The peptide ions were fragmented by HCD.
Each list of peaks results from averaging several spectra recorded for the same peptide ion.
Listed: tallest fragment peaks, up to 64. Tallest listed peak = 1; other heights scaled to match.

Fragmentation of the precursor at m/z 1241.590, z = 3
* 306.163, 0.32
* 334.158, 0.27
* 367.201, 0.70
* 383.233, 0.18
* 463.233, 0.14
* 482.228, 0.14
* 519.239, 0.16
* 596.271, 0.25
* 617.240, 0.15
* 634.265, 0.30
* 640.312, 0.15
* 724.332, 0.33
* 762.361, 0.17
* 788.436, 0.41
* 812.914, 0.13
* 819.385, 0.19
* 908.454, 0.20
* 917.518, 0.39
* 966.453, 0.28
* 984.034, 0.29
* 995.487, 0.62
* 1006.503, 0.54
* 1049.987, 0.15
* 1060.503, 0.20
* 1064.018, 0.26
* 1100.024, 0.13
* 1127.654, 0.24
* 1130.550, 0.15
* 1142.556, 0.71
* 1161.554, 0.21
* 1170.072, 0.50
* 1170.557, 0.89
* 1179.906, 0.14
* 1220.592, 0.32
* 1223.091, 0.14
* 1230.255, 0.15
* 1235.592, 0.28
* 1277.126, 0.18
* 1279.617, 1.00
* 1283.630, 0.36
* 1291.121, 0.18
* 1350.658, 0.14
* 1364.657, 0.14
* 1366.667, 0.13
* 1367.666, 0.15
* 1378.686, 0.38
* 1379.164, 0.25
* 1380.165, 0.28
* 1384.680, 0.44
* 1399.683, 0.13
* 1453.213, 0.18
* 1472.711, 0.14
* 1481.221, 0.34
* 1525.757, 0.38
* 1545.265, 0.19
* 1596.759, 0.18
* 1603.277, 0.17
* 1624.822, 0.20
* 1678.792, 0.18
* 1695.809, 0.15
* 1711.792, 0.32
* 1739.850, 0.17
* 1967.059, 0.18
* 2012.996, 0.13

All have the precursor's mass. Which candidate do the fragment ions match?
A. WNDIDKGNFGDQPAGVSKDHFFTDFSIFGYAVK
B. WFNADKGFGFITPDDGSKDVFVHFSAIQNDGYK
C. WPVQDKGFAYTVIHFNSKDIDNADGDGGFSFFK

Answer: B, WFNADKGFGFITPDDGSKDVFVHFSAIQNDGYK. Series b and y, matched ions: 2 for A, 36 for B and 0 for C.

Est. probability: 0.99
Labelled peaks: 1279.62: y11; 1142.56: y10; 367.20: y3; 995.49: y9; 1006.50: y18++; 1384.68: b12; 1525.76: y13; 1378.69: y12; 1283.63: b11; 1481.22: y27++; 724.33: y6; 1711.79: b15; 1220.59: y22++; 306.16: a2; 634.27: b5; 966.45: b8; 1235.59: prec-H2O+++; 334.16: b2; 1064.02: y19++; 1379.16: y25++; 596.27: y5; 1161.55: y21-NH3++; 908.45: y8; 1624.82: y14; 819.39: b7; 1545.27: y28++; 1277.13: y23++; 1291.12: b23++; 1596.76: b14; 1678.79: b30++; 762.36: b6; 1739.85: y15; 519.24: b4; 1130.55: y31+++; 640.31: y11++; 617.24: b5-NH3; 1367.67: b12-H2O 13C; 1049.99: b19++; 1350.66: y24++; 1364.66: b24++; 482.23: y4; 1472.71: y27-NH3++; 812.91: y14++; 1366.67: b12-H2O